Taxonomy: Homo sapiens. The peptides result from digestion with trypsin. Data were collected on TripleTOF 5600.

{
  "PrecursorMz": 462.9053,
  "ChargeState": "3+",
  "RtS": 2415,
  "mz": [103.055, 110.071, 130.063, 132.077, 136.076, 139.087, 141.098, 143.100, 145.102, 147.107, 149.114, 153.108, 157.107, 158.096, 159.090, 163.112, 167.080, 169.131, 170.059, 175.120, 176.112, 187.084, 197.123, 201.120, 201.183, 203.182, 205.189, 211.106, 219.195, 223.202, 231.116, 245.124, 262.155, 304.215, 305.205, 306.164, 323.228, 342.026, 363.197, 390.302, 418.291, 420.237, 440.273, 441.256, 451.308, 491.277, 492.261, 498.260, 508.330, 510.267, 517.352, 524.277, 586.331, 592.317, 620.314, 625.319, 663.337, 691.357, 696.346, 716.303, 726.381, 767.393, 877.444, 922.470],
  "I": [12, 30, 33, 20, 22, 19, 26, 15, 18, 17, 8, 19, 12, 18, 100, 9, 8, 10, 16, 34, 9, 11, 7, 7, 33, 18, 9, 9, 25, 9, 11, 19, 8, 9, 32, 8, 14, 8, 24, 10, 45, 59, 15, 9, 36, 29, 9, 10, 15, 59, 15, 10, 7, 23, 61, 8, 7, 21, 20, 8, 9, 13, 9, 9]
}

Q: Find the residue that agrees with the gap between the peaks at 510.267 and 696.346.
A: The match is tryptophan (W): gap 186.079, residue mass 186.079.

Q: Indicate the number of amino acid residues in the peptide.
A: 9 residues long.

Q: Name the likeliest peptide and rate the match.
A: [+304.2054]-DAEAWFTSR (high)

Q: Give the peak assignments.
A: 157.107 y1-18, 159.090 Imm-W, 175.120 y1, 245.124 y2-17, 262.155 y2, 363.197 y3, 420.237 b1, 491.277 b2, 492.261 y4-18, 510.267 y4, 592.317 a3, 620.314 b3, 691.357 b4, 696.346 y5, 767.393 y6, 877.444 b5